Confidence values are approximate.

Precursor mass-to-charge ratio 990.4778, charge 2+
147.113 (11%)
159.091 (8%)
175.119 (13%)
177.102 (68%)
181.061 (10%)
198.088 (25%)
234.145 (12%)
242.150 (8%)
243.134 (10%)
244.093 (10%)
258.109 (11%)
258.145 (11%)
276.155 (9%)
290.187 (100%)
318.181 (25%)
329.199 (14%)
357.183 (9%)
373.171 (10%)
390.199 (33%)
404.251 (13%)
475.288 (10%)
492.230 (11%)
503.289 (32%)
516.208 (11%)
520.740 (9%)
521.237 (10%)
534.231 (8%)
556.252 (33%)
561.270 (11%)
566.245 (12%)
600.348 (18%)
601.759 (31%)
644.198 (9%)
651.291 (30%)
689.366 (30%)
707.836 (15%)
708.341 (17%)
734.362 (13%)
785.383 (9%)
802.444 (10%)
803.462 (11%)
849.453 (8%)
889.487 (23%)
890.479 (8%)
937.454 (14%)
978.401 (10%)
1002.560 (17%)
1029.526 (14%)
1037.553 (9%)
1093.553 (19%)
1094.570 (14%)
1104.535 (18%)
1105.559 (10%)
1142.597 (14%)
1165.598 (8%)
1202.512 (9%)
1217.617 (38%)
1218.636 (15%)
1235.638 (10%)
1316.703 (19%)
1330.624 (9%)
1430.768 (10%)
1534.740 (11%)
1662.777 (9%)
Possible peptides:
1. (+57.02)-FLQDC(+57.02)QELSLWINEK (confidence 70%)
Observed mass: 1978.941 Da
What each peak is:
147.113 (11%) y1+
159.091 (8%) W immonium
175.119 (13%) ?
177.102 (68%) a1+
181.061 (10%) ?
198.088 (25%) ?
234.145 (12%) ?
242.150 (8%) internal LQ
243.134 (10%) internal EL
244.093 (10%) internal QD
258.109 (11%) internal QE
258.145 (11%) y2-H2O+
276.155 (9%) y2+
290.187 (100%) a2+
318.181 (25%) b2+
329.199 (14%) ?
357.183 (9%) ?
373.171 (10%) y3-NH3+
390.199 (33%) y3+
404.251 (13%) ?
475.288 (10%) ?
492.230 (11%) ?
503.289 (32%) y4+
516.208 (11%) ?
520.740 (9%) ?
521.237 (10%) ?
534.231 (8%) ?
556.252 (33%) ?
561.270 (11%) b4+
566.245 (12%) ?
600.348 (18%) ?
601.759 (31%) ?
644.198 (9%) ?
651.291 (30%) ?
689.366 (30%) y5+
707.836 (15%) ?
708.341 (17%) ?
734.362 (13%) ?
785.383 (9%) ?
802.444 (10%) y6+
803.462 (11%) ?
849.453 (8%) ?
889.487 (23%) y7+
890.479 (8%) ?
937.454 (14%) ?
978.401 (10%) b7+
1002.560 (17%) y8+
1029.526 (14%) ?
1037.553 (9%) ?
1093.553 (19%) ?
1094.570 (14%) ?
1104.535 (18%) ?
1105.559 (10%) ?
1142.597 (14%) ?
1165.598 (8%) ?
1202.512 (9%) ?
1217.617 (38%) ?
1218.636 (15%) ?
1235.638 (10%) ?
1316.703 (19%) ?
1330.624 (9%) ?
1430.768 (10%) ?
1534.740 (11%) y12+
1662.777 (9%) y13+

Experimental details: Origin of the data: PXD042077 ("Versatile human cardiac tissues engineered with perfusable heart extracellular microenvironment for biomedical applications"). Species: Sus scrofa domesticus. Enzyme: trypsin. Instrument: Q Exactive HF, HCD.